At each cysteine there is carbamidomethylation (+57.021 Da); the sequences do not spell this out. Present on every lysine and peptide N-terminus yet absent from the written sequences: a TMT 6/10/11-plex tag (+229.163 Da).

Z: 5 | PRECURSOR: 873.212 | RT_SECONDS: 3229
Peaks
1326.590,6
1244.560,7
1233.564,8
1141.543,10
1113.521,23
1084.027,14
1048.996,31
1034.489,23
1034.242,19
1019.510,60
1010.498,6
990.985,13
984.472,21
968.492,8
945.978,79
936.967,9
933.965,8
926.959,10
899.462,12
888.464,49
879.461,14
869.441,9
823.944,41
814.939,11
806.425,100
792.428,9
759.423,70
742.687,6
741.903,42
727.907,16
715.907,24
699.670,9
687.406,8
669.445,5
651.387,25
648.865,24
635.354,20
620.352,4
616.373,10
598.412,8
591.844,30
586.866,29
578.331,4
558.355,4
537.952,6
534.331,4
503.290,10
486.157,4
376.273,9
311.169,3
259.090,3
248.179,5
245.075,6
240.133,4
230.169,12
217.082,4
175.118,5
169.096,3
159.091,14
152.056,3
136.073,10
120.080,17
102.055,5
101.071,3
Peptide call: LHKTEDGGWEWS[+79.9663]DDEFDEESEEGKAAISQLR with an M+1 precursor
Conf.: 98%
Modified residues: phosphorylation on S12 | Elemental formula: C178[13C]12H286N44[15N]3O68P | Monoisotopic mass: 4360.0418 Da | Matched intensity: 78% | Cleavages seen: 22 of 30 | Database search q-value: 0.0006 | From protein: Serine/threonine-protein kinase OSR1 (OXSR1, O95747) | Residues: 328-358 | Protein's organism: Homo sapiens | Measured neutral mass: 4361.024 Da (M+1 peak)
Interpreted peaks:
b10^2 806.425
y15^2 945.978
y12^2 759.423
y16^2 1019.510
y14^2 888.464
b9^2 741.903
y13^2 823.944
b14-H3PO4^2 1048.996
b6^2 591.844
y9^2 586.866
y10^2 651.387
b8^2 648.865
y11^2 715.907
b15-H3PO4^2 1113.521
imm(F) 120.080
y17^2 1084.027
imm(W) 159.091
y14-H2O^2 879.461
b11^2 899.462
cleaved tag 230.169
y13-H2O^2 814.939
y5 616.373
y18^2 1141.543
y4 503.290
y15-H2O^2 936.967
y6 687.406
y20-H3PO4^2 1233.564
b17-H3PO4^2 1244.560
int ED 245.075
y16-H2O^2 1010.498
b10^3 537.952
y1 175.118
imm(E) 102.055
y8^2 558.355
int ES 217.082
b5^2 534.331
b7^2 620.352
imm(Q) 101.071
int EE 259.090

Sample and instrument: Sample species: Homo sapiens. Proteins were proteolysed with trypsin. Spectra were acquired on Q Exactive.